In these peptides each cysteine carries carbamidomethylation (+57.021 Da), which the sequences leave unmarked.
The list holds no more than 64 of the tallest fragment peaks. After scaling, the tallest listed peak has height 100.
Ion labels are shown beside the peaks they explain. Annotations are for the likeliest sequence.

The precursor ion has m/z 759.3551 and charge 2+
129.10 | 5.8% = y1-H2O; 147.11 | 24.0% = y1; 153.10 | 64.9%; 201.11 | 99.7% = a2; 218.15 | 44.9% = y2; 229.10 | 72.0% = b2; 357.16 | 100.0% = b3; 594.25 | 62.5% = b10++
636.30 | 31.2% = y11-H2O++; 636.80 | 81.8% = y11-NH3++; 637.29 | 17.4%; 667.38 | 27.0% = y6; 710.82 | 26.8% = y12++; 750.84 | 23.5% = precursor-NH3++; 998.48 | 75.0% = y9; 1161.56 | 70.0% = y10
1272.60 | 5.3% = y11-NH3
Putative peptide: PMQYSEDHAQIAK 0.99
Modified residues: none; Precursor mass error: -1.6 ppm; Bond coverage: 8 of 12; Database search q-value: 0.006; Organism: Pseudomonas putida

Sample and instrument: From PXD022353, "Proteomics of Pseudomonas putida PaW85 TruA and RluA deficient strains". Sample organism: Pseudomonas putida KT2440. Proteolysis: trypsin. MS instrument: LTQ Orbitrap XL.